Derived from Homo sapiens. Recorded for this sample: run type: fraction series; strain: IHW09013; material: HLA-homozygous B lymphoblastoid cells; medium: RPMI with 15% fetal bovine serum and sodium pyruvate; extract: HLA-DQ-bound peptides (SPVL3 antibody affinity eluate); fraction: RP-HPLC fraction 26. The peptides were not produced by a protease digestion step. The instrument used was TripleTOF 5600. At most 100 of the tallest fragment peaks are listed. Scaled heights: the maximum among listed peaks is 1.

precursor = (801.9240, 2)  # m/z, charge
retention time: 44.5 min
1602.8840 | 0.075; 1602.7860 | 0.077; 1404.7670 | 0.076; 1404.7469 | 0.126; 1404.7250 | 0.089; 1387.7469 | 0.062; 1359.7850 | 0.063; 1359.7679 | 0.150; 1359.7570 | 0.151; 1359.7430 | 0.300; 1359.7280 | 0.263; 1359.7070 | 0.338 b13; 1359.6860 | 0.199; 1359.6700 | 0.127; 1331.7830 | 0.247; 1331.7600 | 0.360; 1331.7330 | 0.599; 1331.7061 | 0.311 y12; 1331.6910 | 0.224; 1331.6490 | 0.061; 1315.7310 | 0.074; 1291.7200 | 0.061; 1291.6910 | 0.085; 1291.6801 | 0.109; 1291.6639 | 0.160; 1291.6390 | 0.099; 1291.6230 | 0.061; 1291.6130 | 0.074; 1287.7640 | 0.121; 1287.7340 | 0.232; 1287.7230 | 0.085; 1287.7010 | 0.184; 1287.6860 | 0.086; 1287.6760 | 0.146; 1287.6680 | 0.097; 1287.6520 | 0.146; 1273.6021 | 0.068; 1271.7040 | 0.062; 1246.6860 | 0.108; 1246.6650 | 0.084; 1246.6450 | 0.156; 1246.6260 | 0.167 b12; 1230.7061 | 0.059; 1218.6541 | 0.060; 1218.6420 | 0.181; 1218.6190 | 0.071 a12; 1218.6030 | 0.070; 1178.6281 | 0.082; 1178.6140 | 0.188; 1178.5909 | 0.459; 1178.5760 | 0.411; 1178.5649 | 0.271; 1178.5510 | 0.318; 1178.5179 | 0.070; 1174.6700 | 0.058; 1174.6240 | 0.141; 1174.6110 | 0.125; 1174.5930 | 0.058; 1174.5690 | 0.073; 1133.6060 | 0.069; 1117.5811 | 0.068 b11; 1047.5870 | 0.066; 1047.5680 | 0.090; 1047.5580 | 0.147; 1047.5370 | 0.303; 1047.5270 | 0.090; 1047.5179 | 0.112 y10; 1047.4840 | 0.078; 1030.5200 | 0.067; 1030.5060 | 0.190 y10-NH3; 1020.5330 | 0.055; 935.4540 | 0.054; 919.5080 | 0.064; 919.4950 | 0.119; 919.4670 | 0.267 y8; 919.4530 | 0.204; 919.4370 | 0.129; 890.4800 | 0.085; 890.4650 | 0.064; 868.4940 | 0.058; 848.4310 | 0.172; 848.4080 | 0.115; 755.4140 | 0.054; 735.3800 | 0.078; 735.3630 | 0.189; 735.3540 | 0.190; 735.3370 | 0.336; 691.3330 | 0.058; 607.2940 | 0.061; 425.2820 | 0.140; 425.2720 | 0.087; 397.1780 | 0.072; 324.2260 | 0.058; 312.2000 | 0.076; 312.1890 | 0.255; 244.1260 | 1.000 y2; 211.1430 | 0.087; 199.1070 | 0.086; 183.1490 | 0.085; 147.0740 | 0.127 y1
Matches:
  VDGRKGAHAPQELPQ (prob. 98%)
Mods: none
Chemical formula: C68H111N23O22
Calculated mass: 1601.8274 Da
Precursor mass error: +3.8 ppm
Cleavages seen: 7 of 14
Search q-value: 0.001
Order not shown by the fragments: V1-G3, R4-K5, G6-A7, H8-Q11